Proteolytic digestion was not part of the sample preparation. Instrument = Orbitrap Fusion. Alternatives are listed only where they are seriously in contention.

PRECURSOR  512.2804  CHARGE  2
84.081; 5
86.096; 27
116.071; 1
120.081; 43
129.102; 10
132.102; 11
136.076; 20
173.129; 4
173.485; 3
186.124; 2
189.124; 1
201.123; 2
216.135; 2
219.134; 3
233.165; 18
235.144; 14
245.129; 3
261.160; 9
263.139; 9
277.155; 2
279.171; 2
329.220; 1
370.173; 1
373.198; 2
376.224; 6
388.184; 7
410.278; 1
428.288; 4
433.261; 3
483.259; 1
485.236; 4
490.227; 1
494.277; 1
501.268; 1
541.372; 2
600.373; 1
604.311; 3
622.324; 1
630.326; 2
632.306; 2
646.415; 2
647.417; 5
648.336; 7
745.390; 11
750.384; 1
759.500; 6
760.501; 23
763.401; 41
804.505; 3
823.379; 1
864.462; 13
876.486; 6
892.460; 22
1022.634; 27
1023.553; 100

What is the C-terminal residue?
Leucine or isoleucine, L/I.

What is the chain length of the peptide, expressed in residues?
Peptide length = 9 residues.

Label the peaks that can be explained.
132.10	y1 +L
279.17	y2 +F
376.22	y3 +P
763.40	y7
876.49	y8 +L
261.16	b2 +FL
648.34	b6
745.39	b7 +P
373.20	b7^2
892.46	b8 +F
630.33	b6-H2O
233.17	a2
864.46	a8
1023.55	precursor
186.12	int GK
216.14	int KS
245.13	int PF
388.18	int GKSD
84.08	imm(K-NH3)
86.10	imm(L/I)
120.08	imm(F)

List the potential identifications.
FLGKSDPFL, probability 0.85; LFGKSDPFL, probability 0.10